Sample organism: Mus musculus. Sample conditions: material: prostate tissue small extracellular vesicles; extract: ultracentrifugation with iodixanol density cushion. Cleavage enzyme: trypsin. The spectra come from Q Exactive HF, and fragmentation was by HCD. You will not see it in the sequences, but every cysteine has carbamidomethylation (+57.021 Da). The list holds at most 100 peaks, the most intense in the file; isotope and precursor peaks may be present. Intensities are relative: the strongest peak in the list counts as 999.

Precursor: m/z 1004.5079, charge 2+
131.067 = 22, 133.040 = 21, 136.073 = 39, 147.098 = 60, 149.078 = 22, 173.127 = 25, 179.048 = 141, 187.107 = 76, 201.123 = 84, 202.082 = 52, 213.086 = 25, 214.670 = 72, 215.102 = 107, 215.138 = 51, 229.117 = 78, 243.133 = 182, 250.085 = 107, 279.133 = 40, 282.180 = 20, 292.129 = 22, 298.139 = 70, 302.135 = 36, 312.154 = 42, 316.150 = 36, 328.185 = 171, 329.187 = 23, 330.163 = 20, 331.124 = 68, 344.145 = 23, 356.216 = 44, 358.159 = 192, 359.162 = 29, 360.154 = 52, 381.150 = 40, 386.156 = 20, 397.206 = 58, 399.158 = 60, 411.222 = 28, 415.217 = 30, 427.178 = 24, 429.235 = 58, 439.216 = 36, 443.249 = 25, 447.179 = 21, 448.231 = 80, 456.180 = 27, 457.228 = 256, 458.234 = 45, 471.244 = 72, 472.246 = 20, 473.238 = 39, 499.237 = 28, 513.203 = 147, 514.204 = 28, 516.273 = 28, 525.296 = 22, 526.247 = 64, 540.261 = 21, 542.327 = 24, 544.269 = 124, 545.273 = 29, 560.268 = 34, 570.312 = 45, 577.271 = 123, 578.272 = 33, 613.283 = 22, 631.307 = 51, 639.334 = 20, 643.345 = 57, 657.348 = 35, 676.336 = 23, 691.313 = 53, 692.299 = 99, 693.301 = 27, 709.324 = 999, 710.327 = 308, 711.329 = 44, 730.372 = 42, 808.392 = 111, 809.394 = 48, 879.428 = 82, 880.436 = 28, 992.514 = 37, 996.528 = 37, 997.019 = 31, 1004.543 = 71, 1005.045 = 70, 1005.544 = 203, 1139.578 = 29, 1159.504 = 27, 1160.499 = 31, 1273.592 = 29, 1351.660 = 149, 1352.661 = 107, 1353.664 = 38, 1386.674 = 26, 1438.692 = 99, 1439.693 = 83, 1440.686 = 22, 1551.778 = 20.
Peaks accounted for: 399.158 [y3], 456.180 [y4], 513.203 [y5], 709.324 [y7], 808.392 [y8], 879.428 [y9], 992.514 [y10], 1139.578 [y11], 1351.660 [y13], 676.336 [y13²⁺], 1438.692 [y14], 1551.778 [y15], 215.102 [b2], 328.185 [b3], 457.228 [b4], 570.312 [b5], 657.348 [b6], 381.150 [y3-H2O], 691.313 [y7-H2O], 692.299 [y7-NH3], 439.216 [b4-H2O], 639.334 [b6-H2O], 187.107 [a2], 429.235 [a4], 173.127 [int. IS-CO], 201.123 [int. IS], 213.086 [int. PD], 215.138 [int. LE-CO], 229.117 [int. DL], 243.133 [int. LE], 312.154 [int. EIS-H2O], 330.163 [int. EIS], 356.216 [int. LEI], 358.159 [int. DLE], 360.154 [int. PDF], 443.249 [int. LEIS], 448.231 [int. PVGGH], 471.244 [int. DLEI], 473.238 [int. PDFL], 577.271 [int. PVGGHE], 643.345 [int. PDFLAV], 329.187 [b3+i], 359.162 [int. DLE+i], 458.234 [b4+i], 472.246 [int. DLEI+i], 514.204 [y5+i], 578.272 [int. PVGGHE+i], 693.301 [y7-NH3+i], 710.327 [y7+i], 711.329 [y7+2i], 809.394 [y8+i], 880.436 [y9+i], 1352.661 [y13+i], 1353.664 [y13+2i], 1439.693 [y14+i], 1440.686 [y14+2i]
Proposed peptide: VDLEISPDFLAVPVGGHEN [high]
Modifications: none; Formula: C90H138N22O30; Calculated monoisotopic mass: 2006.9949 Da; Explained intensity: 70%; Backbone bonds with an ion: 13 of 18; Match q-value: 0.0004; Protein: Pregnancy zone protein (Pzp, Q61838); Protein's organism: Mus musculus; Precursor neutral mass: 2007.001 Da; Order not fixed by the main ion series: V1-D2, P7-D8, P13-V14, H17-N19